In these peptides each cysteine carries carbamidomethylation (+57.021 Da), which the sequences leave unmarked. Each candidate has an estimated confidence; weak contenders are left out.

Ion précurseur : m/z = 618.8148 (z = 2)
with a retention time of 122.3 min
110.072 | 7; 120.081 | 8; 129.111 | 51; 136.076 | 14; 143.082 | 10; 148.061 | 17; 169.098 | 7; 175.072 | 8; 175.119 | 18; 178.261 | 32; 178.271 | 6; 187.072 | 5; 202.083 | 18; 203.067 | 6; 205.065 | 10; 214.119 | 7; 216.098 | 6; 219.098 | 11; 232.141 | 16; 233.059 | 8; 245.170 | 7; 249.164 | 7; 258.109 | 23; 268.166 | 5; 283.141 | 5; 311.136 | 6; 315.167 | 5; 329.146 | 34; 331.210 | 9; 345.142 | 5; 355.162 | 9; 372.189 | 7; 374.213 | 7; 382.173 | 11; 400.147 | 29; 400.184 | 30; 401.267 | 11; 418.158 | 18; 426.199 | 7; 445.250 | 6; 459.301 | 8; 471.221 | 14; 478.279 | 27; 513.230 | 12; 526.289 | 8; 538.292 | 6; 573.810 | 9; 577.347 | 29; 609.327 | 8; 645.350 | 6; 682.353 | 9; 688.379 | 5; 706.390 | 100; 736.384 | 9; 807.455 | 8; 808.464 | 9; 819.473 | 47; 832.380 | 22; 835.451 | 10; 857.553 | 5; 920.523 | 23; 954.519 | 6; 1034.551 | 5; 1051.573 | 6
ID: DSNTIEVFVGR
Probability correct: 99%
Other possibilities: -
Matched intensity: 42%
Protein: Two-component response regulator protein (feuP, Q2KAP5)
Species: Rhizobium etli
Labelled peaks:
* 120.081 = Imm-F
* 175.072 = a2
* 175.119 = y1
* 202.083 = SN internal
* 203.067 = b2
* 216.098 = NT internal
* 232.141 = y2
* 331.210 = y3
* 400.147 = b4-H2O
* 418.158 = b4
* 478.279 = y4
* 513.230 = b5-H2O
* 577.347 = y5
* 688.379 = y6-H2O
* 706.390 = y6
* 819.473 = y7
* 920.523 = y8

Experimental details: Taxonomy: Rhizobium etli CFN 42. Conditions of this sample: strain: CFN42; material: free-living cells; setting: free-living culture; time: 6 h growth; medium: minimal medium with ammonium chloride and succinate. Digestion: trypsin. MS2 spectra: HCD, acquired on LTQ.